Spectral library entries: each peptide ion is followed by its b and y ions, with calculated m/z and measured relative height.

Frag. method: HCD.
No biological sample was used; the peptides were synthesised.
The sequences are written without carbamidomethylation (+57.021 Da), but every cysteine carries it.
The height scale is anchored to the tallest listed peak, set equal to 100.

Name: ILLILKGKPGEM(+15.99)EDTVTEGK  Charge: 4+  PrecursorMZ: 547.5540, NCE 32
peak_mz: 227.1754 | abundance: 100 | id: b(2)
peak_mz: 434.2245 | abundance: 96 | id: y(4)
peak_mz: 692.0415 | abundance: 64 | id: y(19)^3
peak_mz: 204.1343 | abundance: 61 | id: y(2)
peak_mz: 654.3469 | abundance: 57 | id: y(18)^3
peak_mz: 340.2595 | abundance: 48 | id: b(3)
peak_mz: 533.2930 | abundance: 31 | id: y(5)
peak_mz: 867.9326 | abundance: 22 | id: y(16)^2
peak_mz: 634.3406 | abundance: 22 | id: y(6)
peak_mz: 811.3905 | abundance: 21 | id: y(15)^2
peak_mz: 747.3430 | abundance: 20 | id: y(14)^2
peak_mz: 616.6522 | abundance: 19 | id: y(17)^3
peak_mz: 777.4340 | abundance: 18 | id: b(14)^2
peak_mz: 333.1768 | abundance: 17 | id: y(3)
peak_mz: 453.3435 | abundance: 16 | id: b(4)
peak_mz: 654.7849 | abundance: 12 | id: y(12)^2
peak_mz: 147.1128 | abundance: 12 | id: y(1)
peak_mz: 749.3676 | abundance: 10 | id: y(7)
peak_mz: 827.9578 | abundance: 10 | id: b(15)^2
peak_mz: 578.9575 | abundance: 9 | id: y(16)^3
peak_mz: 217.6159 | abundance: 7 | id: y(4)^2
peak_mz: 924.4746 | abundance: 7 | id: y(17)^2
peak_mz: 1308.5624 | abundance: 5 | id: y(12)
peak_mz: 566.4276 | abundance: 5 | id: b(5)
peak_mz: 878.4102 | abundance: 3 | id: y(8)
peak_mz: 552.3077 | abundance: 3 | id: b(15)^3
peak_mz: 267.1501 | abundance: 3 | id: y(5)^2
peak_mz: 718.8323 | abundance: 3 | id: y(13)^2
peak_mz: 541.2628 | abundance: 2 | id: y(15)^3
peak_mz: 879.6390 | abundance: 2 | id: b(8)
peak_mz: 1025.4456 | abundance: 2 | id: y(9)
peak_mz: 518.6251 | abundance: 1 | id: b(14)^3
peak_mz: 317.6740 | abundance: 1 | id: y(6)^2

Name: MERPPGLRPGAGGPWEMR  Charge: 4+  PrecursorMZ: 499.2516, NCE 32
peak_mz: 638.8326 | abundance: 100 | id: b(13)^2
peak_mz: 621.6530 | abundance: 68 | id: y(17)^3
peak_mz: 621.2814 | abundance: 36 | id: y(4)
peak_mz: 435.2020 | abundance: 27 | id: y(3)
peak_mz: 306.1594 | abundance: 24 | id: y(2)
peak_mz: 578.6387 | abundance: 17 | id: y(16)^3
peak_mz: 359.6707 | abundance: 14 | id: y(5)^2
peak_mz: 789.4039 | abundance: 13 | id: y(15)^2
peak_mz: 175.1190 | abundance: 12 | id: y(1)
peak_mz: 610.3218 | abundance: 11 | id: b(12)^2
peak_mz: 417.1915 | abundance: 9 | id: b(3)
peak_mz: 740.8775 | abundance: 6 | id: y(14)^2
peak_mz: 692.3511 | abundance: 6 | id: y(13)^2
peak_mz: 780.3986 | abundance: 5 | id: b(15)^2
peak_mz: 718.3341 | abundance: 5 | id: y(5)
peak_mz: 781.4025 | abundance: 3 | id: b(7)
peak_mz: 426.2242 | abundance: 3 | id: b(13)^3
peak_mz: 407.2170 | abundance: 2 | id: b(12)^3
peak_mz: 581.8111 | abundance: 2 | id: b(11)^2
peak_mz: 469.2555 | abundance: 2 | id: b(8)^2
peak_mz: 687.3589 | abundance: 2 | id: b(14)^2
peak_mz: 1057.4884 | abundance: 2 | id: y(10)
peak_mz: 844.9199 | abundance: 2 | id: b(16)^2
peak_mz: 546.2925 | abundance: 1 | id: b(10)^2
peak_mz: 526.6050 | abundance: 1 | id: y(15)^3
peak_mz: 261.0904 | abundance: 1 | id: b(2)
peak_mz: 663.8404 | abundance: 1 | id: y(12)^2
peak_mz: 529.2478 | abundance: 1 | id: y(10)^2
peak_mz: 209.0994 | abundance: 1 | id: b(3)^2
peak_mz: 668.3185 | abundance: 1 | id: b(6)
peak_mz: 832.3770 | abundance: 1 | id: y(7)
peak_mz: 607.2959 | abundance: 1 | id: b(17)^3
peak_mz: 607.2984 | abundance: 1 | id: y(11)^2
peak_mz: 520.6015 | abundance: 1 | id: b(15)^3
peak_mz: 494.2541 | abundance: 1 | id: y(14)^3
peak_mz: 775.3556 | abundance: 1 | id: y(6)

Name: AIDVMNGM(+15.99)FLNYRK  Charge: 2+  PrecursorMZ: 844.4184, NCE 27
peak_mz: 300.1554 | abundance: 100 | id: b(3)
peak_mz: 1158.5724 | abundance: 79 | id: y(9)
peak_mz: 752.3578 | abundance: 55 | id: y(12)^2
peak_mz: 1044.5295 | abundance: 45 | id: y(8)
peak_mz: 1289.6129 | abundance: 43 | id: y(10)
peak_mz: 399.2238 | abundance: 42 | id: b(4)
peak_mz: 840.4727 | abundance: 41 | id: y(6)
peak_mz: 694.8443 | abundance: 37 | id: y(11)^2
peak_mz: 580.3202 | abundance: 28 | id: y(4)
peak_mz: 645.3101 | abundance: 26 | id: y(10)^2
peak_mz: 147.1128 | abundance: 26 | id: y(1)
peak_mz: 1503.7083 | abundance: 25 | id: y(12)
peak_mz: 303.2139 | abundance: 21 | id: y(2)
peak_mz: 185.1284 | abundance: 19 | id: b(2)

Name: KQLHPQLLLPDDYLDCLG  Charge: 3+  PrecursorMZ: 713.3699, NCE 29
peak_mz: 781.4223 | abundance: 100 | id: b(13)^2
peak_mz: 699.8906 | abundance: 83 | id: b(12)^2
peak_mz: 536.3373 | abundance: 36 | id: b(9)^2
peak_mz: 1071.6674 | abundance: 25 | id: b(9)
peak_mz: 895.4778 | abundance: 23 | id: b(15)^2
peak_mz: 479.7953 | abundance: 20 | id: b(8)^2
peak_mz: 975.4931 | abundance: 19 | id: b(16)^2
peak_mz: 837.9643 | abundance: 18 | id: b(14)^2
peak_mz: 189.1234 | abundance: 17 | id: y(2)
peak_mz: 507.3038 | abundance: 16 | id: b(4)
peak_mz: 349.1540 | abundance: 10 | id: y(3)
peak_mz: 958.5833 | abundance: 9 | id: b(8)
peak_mz: 423.2532 | abundance: 9 | id: b(7)^2
peak_mz: 642.3771 | abundance: 5 | id: b(11)^2
peak_mz: 1067.4351 | abundance: 5 | id: y(9)
peak_mz: 845.4992 | abundance: 4 | id: b(7)
peak_mz: 366.7112 | abundance: 4 | id: b(6)^2
peak_mz: 464.1810 | abundance: 4 | id: y(4)
peak_mz: 1398.7739 | abundance: 2 | id: b(12)
peak_mz: 732.4152 | abundance: 2 | id: b(6)
peak_mz: 577.2650 | abundance: 2 | id: y(5)
peak_mz: 370.2449 | abundance: 1 | id: b(3)
peak_mz: 584.8637 | abundance: 1 | id: b(10)^2

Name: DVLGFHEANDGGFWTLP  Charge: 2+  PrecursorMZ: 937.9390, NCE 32
peak_mz: 1359.5964 | abundance: 100 | id: b(13)
peak_mz: 1212.5280 | abundance: 91 | id: b(12)
peak_mz: 116.0706 | abundance: 47 | id: y(1)
peak_mz: 1098.4851 | abundance: 33 | id: b(10)
peak_mz: 229.1547 | abundance: 29 | id: y(2)
peak_mz: 798.3781 | abundance: 28 | id: b(7)
peak_mz: 869.4152 | abundance: 21 | id: b(8)
peak_mz: 215.1026 | abundance: 19 | id: b(2)
peak_mz: 983.4581 | abundance: 17 | id: b(9)
peak_mz: 669.3355 | abundance: 17 | id: b(6)
peak_mz: 1155.5065 | abundance: 15 | id: b(11)
peak_mz: 773.3415 | abundance: 12 | id: b(14)^2
peak_mz: 823.8654 | abundance: 10 | id: b(15)^2
peak_mz: 1545.6757 | abundance: 9 | id: b(14)
peak_mz: 606.7676 | abundance: 8 | id: b(12)^2
peak_mz: 385.2082 | abundance: 7 | id: b(4)
peak_mz: 1646.7234 | abundance: 4 | id: b(15)
peak_mz: 328.1867 | abundance: 4 | id: b(3)
peak_mz: 680.3018 | abundance: 4 | id: b(13)^2
peak_mz: 578.2569 | abundance: 3 | id: b(11)^2
peak_mz: 492.2327 | abundance: 2 | id: b(9)^2
peak_mz: 330.2024 | abundance: 2 | id: y(3)
peak_mz: 532.2766 | abundance: 2 | id: b(5)